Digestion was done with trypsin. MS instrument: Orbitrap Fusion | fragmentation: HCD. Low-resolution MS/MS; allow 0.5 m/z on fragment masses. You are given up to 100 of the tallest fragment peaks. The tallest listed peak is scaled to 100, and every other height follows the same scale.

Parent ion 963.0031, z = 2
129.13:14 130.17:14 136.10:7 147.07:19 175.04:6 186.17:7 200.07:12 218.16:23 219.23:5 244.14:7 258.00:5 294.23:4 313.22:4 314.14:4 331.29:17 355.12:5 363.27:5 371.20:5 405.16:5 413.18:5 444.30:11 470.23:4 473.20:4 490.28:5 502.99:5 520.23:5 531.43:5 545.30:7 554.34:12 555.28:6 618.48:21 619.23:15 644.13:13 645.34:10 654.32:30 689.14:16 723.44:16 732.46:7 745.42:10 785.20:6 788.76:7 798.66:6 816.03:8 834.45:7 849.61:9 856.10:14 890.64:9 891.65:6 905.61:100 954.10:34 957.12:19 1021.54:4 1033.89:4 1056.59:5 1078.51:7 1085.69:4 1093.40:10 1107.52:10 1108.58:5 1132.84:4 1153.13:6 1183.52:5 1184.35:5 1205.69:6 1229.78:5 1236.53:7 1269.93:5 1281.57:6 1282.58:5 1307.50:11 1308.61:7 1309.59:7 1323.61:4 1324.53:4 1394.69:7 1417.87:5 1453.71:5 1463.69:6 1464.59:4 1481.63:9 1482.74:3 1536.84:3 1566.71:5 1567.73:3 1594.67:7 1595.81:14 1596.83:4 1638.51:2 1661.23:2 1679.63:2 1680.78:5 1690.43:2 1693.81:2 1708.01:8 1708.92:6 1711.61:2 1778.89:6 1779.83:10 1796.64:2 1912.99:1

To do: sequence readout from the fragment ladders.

The neutral mass of the precursor (m/z 963.0031, 2+) is 1923.992 Da.

Start at 19.018 (water plus a proton) and follow the y series from the C-terminus:
y1 147.07: +128.05 = K/Q
y2 218.16: +71.09 = A
y3 331.29: +113.13 = L/I
y4 444.30: +113.01 = L/I
y5 531.43: +87.13 = S
y6 618.48: +87.05 = S
y? 1093.40: +474.92 = residues not identified by this step
y? 1281.57: +188.17 = a mass that would fit G + M, or S + T
Mass difference, last y ion to MH+: 643.43 = residues not identified by this step

b ions read from the N-terminal end; the starting point is a proton (1.007):
b? 371.20: +370.19 = residues not identified by this step
b? 545.30: +174.10 = a mass that would fit A + C, or S + S
b? 644.13: +98.83 = V
b? 745.42: +101.29 = T
b? 1107.52: +362.10 = residues not identified by this step
b? 1236.53: +129.01 = E
b? 1307.50: +70.97 = A
b? 1394.69: +87.19 = S
b? 1481.63: +86.94 = S
b? 1594.67: +113.04 = L/I
b? 1708.01: +113.34 = L/I
b? 1778.89: +70.88 = A
Spacing between the final b ion and MH+ minus water: 128.10 = K/Q

Across the two ladders, b 745.42 to the complement of y 1093.40: 87.19 = S
Across the two ladders, b 1107.52 to the complement of y 1093.40: 274.91 = a mass that would fit F + K/Q, or K/Q + M(+15.99)

That gives [370.19][174.10]VTS[274.91]EASSLLA(K/Q); these steps do not settle the rest. Any L could be I.

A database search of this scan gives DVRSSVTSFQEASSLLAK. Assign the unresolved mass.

- DVR: calculated 370.196, observed 370.19
- SS: calculated 174.064, observed 174.10
- FQ: calculated 275.127, observed 274.91
Whole peptide: calculated 1923.990 Da, measured 1923.992.

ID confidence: 99%
Fragment ions: y17 2+ at 905.61, parent-H2O 2+ at 954.10, b12 2+ at 654.32, y2 at 218.16, y6 at 618.48, y1 at 147.07, y3 at 331.29, y7 or b13-H2O 2+ at 689.14, y1-H2O at 129.13, y16 2+ at 856.10, b6 at 644.13, b10 2+ at 554.34, y2-H2O at 200.07, b12 at 1307.50, y4 at 444.30, b7 at 745.42, b10 at 1107.52, y10 at 1093.40, b14 at 1481.63, b16 at 1708.01, b12 isotope at 1308.61, b13 at 1394.69, b11 at 1236.53, b5 at 545.30, b15 at 1594.67, b17 at 1778.89, b14-H2O at 1463.69, b16 isotope at 1708.92, y12 at 1281.57, a15 at 1566.71, y5 at 531.43, b10 isotope at 1108.58, y12 isotope at 1282.58, b3 at 371.20, a14 at 1453.71, y3-NH3 at 314.14, y3-H2O at 313.22, b14 isotope at 1482.74, y15-H2O at 1536.84, y16-NH3 at 1693.81